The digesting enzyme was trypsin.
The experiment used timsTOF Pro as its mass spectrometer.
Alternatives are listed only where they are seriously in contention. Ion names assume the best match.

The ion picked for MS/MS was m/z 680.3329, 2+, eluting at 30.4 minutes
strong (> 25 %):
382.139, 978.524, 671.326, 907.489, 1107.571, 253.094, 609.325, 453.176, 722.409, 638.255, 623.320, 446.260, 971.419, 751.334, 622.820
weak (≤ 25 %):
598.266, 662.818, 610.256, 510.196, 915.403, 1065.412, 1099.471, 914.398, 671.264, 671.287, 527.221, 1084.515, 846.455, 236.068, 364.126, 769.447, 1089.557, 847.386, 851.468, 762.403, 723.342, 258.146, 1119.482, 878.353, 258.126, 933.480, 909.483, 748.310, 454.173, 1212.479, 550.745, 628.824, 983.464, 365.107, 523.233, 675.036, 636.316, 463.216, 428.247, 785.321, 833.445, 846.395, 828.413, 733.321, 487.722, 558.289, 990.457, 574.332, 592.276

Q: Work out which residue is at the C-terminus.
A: It is lysine (K).

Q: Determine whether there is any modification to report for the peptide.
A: No, none.

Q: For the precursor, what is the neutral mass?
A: The neutral mass is 1358.651 Da, from (m/z − 1.00728) × 2.

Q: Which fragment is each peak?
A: 446.260 -> y4+ | 609.325 -> y5+ | 722.409 -> y6+ | 907.489 -> y8+ | 978.524 -> y9+ | 1107.571 -> y10+ | 622.820 -> y11++ | 253.094 -> b2+ | 382.139 -> b3+ | 453.176 -> b4+ | 510.196 -> b5+ | 638.255 -> b6+ | 751.334 -> b7+ | 914.398 -> b8+ | 971.419 -> b9+ | 1084.515 -> b10+ | 258.146 -> y2-H2O+ | 428.247 -> y4-H2O+ | 833.445 -> y7-NH3+ | 1089.557 -> y10-H2O+ | 364.126 -> b3-H2O+ | 733.321 -> b7-H2O+ | 598.266 -> b11-H2O++ | 610.256 -> a6+ | 723.342 -> a7+ | 671.326 -> precursor-H2O++ | 463.216 -> YGLE internal | 623.320 -> y11++ 13C

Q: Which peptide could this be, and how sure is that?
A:
- DHEAGQLYGLEK, confident

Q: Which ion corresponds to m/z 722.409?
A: Assignment for m/z 722.409: y6+, i.e. the last 6 residues (LYGLEK), charge 1+.

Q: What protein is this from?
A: HTH La-type RNA-binding domain-containing protein (IZO911_LOCUS3541, A0A813NK73, Adineta steineri), residues 1041 to 1052 (not unique: other genes encoding it, 10).

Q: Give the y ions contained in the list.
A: y4, y5, y6, y8, y9, y10 and y11.

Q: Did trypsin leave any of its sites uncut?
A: Zero.